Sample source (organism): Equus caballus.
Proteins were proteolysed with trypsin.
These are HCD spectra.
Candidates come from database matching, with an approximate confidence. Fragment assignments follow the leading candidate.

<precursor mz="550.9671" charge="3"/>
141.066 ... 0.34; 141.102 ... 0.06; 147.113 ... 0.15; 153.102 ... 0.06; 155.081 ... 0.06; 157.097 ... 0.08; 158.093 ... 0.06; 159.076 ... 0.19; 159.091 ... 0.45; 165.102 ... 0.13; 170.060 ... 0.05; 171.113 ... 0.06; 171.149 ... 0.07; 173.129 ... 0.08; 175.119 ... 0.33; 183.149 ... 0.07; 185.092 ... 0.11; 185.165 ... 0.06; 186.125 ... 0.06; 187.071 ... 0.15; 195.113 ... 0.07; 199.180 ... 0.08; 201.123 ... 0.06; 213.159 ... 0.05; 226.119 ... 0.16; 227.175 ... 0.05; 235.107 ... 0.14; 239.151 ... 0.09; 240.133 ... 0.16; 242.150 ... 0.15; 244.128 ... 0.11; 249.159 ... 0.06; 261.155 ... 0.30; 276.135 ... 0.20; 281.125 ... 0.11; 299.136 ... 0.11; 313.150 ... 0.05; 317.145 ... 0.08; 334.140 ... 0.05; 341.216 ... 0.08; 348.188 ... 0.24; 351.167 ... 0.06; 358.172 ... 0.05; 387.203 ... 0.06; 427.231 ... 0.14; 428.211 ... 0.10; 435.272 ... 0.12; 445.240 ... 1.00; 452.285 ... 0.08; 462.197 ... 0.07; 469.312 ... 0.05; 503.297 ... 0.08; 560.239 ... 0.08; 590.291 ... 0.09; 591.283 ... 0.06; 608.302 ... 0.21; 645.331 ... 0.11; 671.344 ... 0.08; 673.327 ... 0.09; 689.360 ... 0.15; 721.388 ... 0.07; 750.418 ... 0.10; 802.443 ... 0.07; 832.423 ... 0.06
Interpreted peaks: {"147.113": "y1 +K", "261.155": "y2 +N", "348.188": "y3 +S", "445.240": "y4 +P", "608.302": "y5 +Y", "721.388": "y6 +L", "187.071": "b2 +AD", "334.140": "b3 +F", "462.197": "b4 +Q", "590.291": "b5 +K", "689.360": "b6 +V", "802.443": "b7 +L", "244.128": "y2-17", "427.231": "y4-18", "428.211": "y4-17", "832.423": "y7-17", "671.344": "b6-18", "159.076": "a2", "157.097": "int PS-28", "185.092": "int PS", "185.165": "int VL-28", "213.159": "int VL", "242.150": "int LQ", "276.135": "int FQ", "281.125": "int PSN-18", "299.136": "int PSN", "341.216": "int VLQ", "469.312": "int QKVL", "503.297": "int FQKV"}
Interpretation: ADFQKVLQLYPSNK
How sure: near certain, 99%
Modified residues: none
Chemical formula: C76H119N19O22
Calculated monoisotopic mass: 1649.8777 Da
Intensity explained: 54%
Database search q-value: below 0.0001
Protein: peptidylprolyl isomerase (FKBP4, A0A3Q2HX27)
Species: Equus caballus
Order not shown by the fragments: A1-D2